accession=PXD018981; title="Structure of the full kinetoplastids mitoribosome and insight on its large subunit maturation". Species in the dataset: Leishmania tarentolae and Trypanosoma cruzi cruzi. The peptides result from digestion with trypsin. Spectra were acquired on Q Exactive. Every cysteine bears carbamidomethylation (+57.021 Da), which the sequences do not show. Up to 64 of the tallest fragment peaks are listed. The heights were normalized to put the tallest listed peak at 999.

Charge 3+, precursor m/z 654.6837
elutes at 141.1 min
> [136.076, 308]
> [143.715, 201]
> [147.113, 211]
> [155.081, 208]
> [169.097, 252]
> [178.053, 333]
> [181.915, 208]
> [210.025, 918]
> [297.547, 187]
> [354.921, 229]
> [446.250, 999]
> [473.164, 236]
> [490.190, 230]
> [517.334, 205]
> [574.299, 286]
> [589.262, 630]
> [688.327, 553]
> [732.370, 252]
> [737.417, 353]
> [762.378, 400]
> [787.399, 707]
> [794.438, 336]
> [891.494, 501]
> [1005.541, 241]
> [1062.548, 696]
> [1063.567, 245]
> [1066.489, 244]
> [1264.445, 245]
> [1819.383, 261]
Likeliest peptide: NPYDVVVIGGGPGGYVASIK
Confidence: confident
Modifications: none | Mass error: +1.8 ppm | Explained intensity: 60% | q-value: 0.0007 | Neutral mass: 1961.029 Da
Fragment annotation:
imm Y: 136.076
y(1): 147.113
internal GP: 155.081
y(9) 2+: 446.250
b(4)-NH3: 473.164
b(4): 490.190
y(5): 517.334
b(5): 589.262
b(6): 688.327
y(7): 737.417
b(7): 787.399
y(8): 794.438
y(9): 891.494
y(11): 1005.541
y(12): 1062.548